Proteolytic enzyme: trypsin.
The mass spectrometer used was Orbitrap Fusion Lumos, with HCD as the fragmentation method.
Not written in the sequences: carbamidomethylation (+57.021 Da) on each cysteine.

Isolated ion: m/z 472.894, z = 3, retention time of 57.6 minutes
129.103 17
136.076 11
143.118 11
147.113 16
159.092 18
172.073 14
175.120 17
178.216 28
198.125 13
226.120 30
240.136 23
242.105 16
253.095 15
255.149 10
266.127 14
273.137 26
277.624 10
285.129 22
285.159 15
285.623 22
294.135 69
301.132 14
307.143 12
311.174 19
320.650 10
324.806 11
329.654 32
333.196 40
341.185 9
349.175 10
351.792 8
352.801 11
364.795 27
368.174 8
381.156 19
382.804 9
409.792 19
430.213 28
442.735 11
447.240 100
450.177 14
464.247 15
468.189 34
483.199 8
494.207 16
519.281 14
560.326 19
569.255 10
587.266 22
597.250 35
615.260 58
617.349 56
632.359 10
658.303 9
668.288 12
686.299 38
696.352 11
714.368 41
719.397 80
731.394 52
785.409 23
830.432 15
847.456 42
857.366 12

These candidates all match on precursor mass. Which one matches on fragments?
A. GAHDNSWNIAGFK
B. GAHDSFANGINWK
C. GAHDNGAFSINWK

GAHDSFANGINWK, labeled B. Matched b and y ion counts: 3 for A, 12 for B and 7 for C.

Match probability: 99%
Peak identities: 447.240 (y3); 615.260 (b6); 617.349 (y5); 731.394 (y6); 714.368 (y6-NH3); 333.196 (y2); 686.299 (b7); 597.250 (b6-H2O); 468.189 (b5); 430.213 (y3-NH3); 273.137 (internal NW-CO); 785.409 (y7-NH3); 587.266 (a6); 560.326 (y4); 381.156 (b4); 159.092 (Imm-W); 129.103 (y1-H2O); 147.113 (y1); 253.095 (internal HD); 285.159 (internal NGI); 266.127 (b3); 172.073 (internal NG); 450.177 (b5-H2O); 301.132 (internal NW); 857.366 (b9); 668.288 (b7-H2O); 658.303 (a7)